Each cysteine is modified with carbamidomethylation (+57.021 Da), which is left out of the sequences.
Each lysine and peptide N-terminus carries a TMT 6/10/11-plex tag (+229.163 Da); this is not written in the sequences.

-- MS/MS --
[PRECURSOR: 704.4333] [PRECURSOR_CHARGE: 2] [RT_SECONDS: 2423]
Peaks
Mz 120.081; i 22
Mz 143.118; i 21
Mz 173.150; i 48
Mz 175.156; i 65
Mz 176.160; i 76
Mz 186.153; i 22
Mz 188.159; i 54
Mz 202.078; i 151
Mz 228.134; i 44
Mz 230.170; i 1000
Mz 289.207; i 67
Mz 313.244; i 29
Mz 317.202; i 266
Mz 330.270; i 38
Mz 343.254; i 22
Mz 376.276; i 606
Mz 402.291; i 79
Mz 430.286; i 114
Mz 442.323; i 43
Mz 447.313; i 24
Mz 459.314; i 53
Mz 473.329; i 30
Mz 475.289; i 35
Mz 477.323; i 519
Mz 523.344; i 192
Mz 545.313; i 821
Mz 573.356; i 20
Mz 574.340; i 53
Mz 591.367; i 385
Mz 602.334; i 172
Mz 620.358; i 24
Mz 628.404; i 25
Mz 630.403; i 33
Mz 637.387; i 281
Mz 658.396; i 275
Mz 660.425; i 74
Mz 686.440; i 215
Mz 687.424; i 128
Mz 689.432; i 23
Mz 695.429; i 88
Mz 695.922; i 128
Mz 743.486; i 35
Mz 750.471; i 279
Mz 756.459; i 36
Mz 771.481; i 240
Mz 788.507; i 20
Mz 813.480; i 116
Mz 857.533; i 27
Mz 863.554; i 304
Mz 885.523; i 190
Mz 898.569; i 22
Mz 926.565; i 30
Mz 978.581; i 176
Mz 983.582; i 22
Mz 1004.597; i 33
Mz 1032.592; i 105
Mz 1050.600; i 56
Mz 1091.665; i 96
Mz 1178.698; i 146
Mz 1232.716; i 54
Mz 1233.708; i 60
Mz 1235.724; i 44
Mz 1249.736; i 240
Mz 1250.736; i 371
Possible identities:
- SIDILNFK (0.99)
Monoisotopic mass: 1406.8539 Da; Error: -1.3 ppm; Bond coverage: 7 of 7; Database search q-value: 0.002; Precursor neutral mass: 1406.852 Da; Residues the ladder does not order: none
Interpreted peaks:
120.081,imm(F)
228.134,internal-LN
230.170,intact tag
289.207,a1
317.202,b1
376.276,y1
402.291,a2
430.286,b2
523.344,y2
545.313,b3
620.358,y3-17
630.403,a4
637.387,y3
658.396,b4
695.429,precursor-18^2
695.922,precursor-17^2
743.486,a5
750.471,y4
771.481,b5
857.533,a6
863.554,y5
885.523,b6
978.581,y6
1004.597,a7
1032.592,b7
1091.665,y7

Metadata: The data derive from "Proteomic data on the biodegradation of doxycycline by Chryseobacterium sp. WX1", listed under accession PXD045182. Sample origin: Chryseobacterium sp. P567. Conditions of this sample: strain: WX1; material: cells; time: 24 h; medium: doxycycline degradation medium. Proteolytic enzyme: trypsin. The spectra come from Orbitrap Exploris 480, and fragmentation was by HCD.